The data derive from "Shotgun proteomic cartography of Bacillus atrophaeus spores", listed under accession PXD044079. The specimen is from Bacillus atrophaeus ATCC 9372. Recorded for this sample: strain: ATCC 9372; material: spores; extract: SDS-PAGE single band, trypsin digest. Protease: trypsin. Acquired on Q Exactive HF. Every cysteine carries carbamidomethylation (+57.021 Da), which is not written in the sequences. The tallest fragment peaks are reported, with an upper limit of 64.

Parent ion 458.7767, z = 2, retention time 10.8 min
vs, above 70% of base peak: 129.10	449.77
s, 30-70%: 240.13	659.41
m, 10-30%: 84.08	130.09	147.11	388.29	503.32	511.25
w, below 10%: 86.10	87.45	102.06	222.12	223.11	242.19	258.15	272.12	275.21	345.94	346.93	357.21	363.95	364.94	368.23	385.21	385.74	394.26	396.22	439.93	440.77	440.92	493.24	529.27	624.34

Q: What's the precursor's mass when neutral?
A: From (m/z − 1.00728) × 2 we get 915.539 Da.

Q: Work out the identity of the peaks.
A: y(1) at 147.11 | y(2) at 275.21 | y(3) at 388.29 | y(4) at 503.32 | y(6) at 659.41 | y(7)++ at 394.26 | b(2) at 258.15 | b(5) at 529.27 | y(1)-H2O at 129.10 | y(1)-NH3 at 130.09 | b(2)-H2O at 240.13 | b(4)-H2O at 396.22 | b(5)-H2O at 511.25 | b(6)-H2O at 624.34 | a(1) at 102.06 | parent-H2O++ at 449.77 | internal IK at 242.19 | internal GVD at 272.12 | internal DIK at 357.21 | internal GVDI at 385.21 | imm K-NH3 at 84.08 | imm L/I at 86.10

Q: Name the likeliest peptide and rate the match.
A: EKGVDIKK
How sure: confident, 99%
Next best: none in contention

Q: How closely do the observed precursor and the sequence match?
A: Theoretical m/z = 458.7767, thus error = -0.1 ppm.

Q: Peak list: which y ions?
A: y1, y2, y3, y4, y6 and y7.

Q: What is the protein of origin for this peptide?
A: Dihydrolipoamide acetyltransferase component of pyruvate dehydrogenase complex (BATR1942_05070, A0ABM5LW19), residues 152 to 159.